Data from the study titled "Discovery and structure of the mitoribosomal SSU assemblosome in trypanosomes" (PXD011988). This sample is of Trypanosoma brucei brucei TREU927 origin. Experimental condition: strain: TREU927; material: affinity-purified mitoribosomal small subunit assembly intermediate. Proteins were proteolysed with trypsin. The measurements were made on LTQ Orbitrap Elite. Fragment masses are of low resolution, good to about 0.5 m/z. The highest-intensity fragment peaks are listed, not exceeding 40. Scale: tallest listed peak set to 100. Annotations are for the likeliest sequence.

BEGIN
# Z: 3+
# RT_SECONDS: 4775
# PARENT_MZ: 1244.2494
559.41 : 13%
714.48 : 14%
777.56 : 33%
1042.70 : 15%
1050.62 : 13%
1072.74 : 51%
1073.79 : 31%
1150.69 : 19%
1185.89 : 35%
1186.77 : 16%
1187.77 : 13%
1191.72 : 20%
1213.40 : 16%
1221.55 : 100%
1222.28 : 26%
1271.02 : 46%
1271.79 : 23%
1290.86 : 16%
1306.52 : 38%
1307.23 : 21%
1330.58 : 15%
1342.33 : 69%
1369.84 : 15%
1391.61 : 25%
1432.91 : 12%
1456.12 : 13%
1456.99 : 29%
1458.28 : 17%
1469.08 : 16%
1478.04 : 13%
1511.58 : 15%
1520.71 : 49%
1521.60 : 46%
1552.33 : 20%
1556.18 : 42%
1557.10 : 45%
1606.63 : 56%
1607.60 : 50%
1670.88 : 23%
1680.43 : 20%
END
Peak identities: y5 at 559.41; y7 at 777.56; y10 at 1072.74; y22++ at 1185.89; y23++ at 1221.55; y24++ at 1271.02; y25++ at 1306.52; y27++ at 1391.61; y28++ at 1456.12; y30++ at 1556.18; y31++ at 1606.63; b12 at 1191.72; b13 at 1290.86; b15 at 1432.91; b17 at 1670.88; b29++ at 1478.04; y29-H2O++ at 1511.58; b27-H2O++ at 1369.84; b29-H2O++ at 1469.08; y10 iso1 at 1073.79
Peptide matches: {"ALDGYTAEEVAAVAAESGSLQDEDEDPVVFASVTPR and a sodium ion in place of a proton (+21.982 Da), position not fixed by the fragments": "40%", "something unlisted": "60%"}
Precursor neutral mass: 3729.726 Da